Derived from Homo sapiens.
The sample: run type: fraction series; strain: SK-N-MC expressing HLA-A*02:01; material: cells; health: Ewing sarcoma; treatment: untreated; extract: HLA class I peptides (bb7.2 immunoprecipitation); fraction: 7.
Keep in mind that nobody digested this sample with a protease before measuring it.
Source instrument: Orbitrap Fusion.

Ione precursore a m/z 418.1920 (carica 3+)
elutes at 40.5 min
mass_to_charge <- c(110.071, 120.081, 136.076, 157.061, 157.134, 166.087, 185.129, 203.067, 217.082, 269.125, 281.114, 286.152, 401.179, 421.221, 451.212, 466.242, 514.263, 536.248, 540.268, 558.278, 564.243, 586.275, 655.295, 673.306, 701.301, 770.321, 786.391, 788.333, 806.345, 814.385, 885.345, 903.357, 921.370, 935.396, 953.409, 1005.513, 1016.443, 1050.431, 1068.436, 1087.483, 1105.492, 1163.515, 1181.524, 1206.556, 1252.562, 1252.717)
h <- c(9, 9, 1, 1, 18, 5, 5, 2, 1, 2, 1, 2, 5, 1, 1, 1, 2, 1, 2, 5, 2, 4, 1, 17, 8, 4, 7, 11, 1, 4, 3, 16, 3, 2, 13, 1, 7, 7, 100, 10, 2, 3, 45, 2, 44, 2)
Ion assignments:
110.071: Imm-H
120.081: Imm-F
136.076: Imm-Y
157.134: a(2)
166.087: y(1)
185.129: b(2)
203.067: internal-SD
281.114: y(2)
286.152: internal-ER
401.179: internal-DER
514.263: internal-LDER
564.243: internal-DERY
586.275: internal-ERYH
935.396: y(7)-H2O
953.409: y(7)
1050.431: y(8)-H2O
1068.436: y(8)
1087.483: b(9)
1163.515: y(9)-H2O
1181.524: y(9)
1252.562: parent
Peptide: ALDERYHSDF - 99%
Mods: none | Elemental formula: C55H77N15O19 | Monoisotopic mass: 1251.5520 Da | Mass error: +1.7 ppm | Source protein: Scaffold attachment factor B1 (SAFB, Q15424) | Residues: 731-740 | Organism: Homo sapiens